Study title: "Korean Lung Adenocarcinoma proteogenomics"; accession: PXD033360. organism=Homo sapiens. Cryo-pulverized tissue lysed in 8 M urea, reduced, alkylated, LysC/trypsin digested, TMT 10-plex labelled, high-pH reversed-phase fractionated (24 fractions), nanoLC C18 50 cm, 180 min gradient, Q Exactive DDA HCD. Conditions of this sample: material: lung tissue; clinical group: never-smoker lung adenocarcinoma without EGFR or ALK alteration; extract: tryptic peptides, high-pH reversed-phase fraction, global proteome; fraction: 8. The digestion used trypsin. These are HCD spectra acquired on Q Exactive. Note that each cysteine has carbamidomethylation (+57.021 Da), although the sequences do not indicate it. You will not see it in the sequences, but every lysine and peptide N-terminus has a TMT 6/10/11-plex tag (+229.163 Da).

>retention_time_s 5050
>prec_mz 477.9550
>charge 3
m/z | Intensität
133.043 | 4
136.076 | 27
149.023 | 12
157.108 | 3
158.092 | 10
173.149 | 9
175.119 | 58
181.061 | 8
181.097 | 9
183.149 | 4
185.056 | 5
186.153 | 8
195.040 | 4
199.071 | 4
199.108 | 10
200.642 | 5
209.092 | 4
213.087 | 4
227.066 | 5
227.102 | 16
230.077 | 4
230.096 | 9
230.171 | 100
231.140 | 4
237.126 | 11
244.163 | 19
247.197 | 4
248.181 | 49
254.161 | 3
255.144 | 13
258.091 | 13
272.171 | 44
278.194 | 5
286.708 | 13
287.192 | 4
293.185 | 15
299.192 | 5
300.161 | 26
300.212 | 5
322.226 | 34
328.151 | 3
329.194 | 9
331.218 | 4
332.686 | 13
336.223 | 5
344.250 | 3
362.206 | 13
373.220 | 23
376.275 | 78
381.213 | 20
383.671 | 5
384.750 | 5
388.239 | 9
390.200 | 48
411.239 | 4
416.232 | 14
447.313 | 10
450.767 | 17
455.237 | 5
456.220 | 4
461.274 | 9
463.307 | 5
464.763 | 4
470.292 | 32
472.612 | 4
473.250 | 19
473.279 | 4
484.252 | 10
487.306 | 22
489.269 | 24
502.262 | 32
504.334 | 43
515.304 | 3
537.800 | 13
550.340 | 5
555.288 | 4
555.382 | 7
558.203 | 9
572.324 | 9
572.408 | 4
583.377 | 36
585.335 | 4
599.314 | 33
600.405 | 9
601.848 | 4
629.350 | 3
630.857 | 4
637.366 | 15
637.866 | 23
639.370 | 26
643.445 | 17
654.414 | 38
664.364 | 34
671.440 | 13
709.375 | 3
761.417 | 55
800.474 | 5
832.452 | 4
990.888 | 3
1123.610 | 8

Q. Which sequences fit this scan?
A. RTIAPCQK
Reliability: firm

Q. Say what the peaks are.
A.
376.28,y1
504.33,y2
664.36,y3
332.69,y3 2+
761.42,y4
381.21,y4 2+
832.45,y5
244.16,b2 2+
600.41,b3
671.44,b4
336.22,b4 2+
384.75,b5 2+
464.76,b6 2+
487.31,y2-NH3
470.29,b2-NH3
583.38,b3-NH3
654.41,b4-NH3
572.41,a3
643.45,a4
133.04,imm C(cam)
230.17,whole tag

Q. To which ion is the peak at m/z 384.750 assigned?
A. Peak m/z 384.750 -> b5 2+: the first 5 residues (RTIAP), charge 2+.

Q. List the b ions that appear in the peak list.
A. b2, b3, b4, b5 and b6.

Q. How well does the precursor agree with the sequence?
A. Error -0.1 ppm vs. calculated m/z 477.9551.